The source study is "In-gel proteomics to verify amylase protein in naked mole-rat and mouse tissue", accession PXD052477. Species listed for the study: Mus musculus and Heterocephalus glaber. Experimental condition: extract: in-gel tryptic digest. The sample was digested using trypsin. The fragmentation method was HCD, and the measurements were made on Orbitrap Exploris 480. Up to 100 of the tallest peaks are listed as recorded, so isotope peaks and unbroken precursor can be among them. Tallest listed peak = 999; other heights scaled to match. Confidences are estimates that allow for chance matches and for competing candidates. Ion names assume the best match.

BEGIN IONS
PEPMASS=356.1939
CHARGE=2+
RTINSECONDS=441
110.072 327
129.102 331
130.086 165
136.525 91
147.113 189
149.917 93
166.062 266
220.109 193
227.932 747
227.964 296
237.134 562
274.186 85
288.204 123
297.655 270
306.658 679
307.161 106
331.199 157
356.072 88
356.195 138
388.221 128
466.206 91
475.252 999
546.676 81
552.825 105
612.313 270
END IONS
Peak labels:
y(4): 388.221
y(5) +S: 475.252
y(6) +H: 612.313
y(6)^2+: 306.658
b(2) +VH: 237.134
y(6)-H2O^2+: 297.655
prec^2+: 356.195
imm. H: 110.072
y(6)^2+ M+1: 307.161
Candidates: {"VHSAANL": "90%"}
PTMs: none | Calculated mass: 710.3711 Da | Bonds covered: 3 of 6 | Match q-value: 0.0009 | Source protein: Zinc finger protein 109 (Zfp109, A0A0U1RPC5) | Protein positions: 646-652 | Taxon: Mus musculus | Measured neutral mass: 710.373 Da | Residues whose order the peaks leave open: A4-L7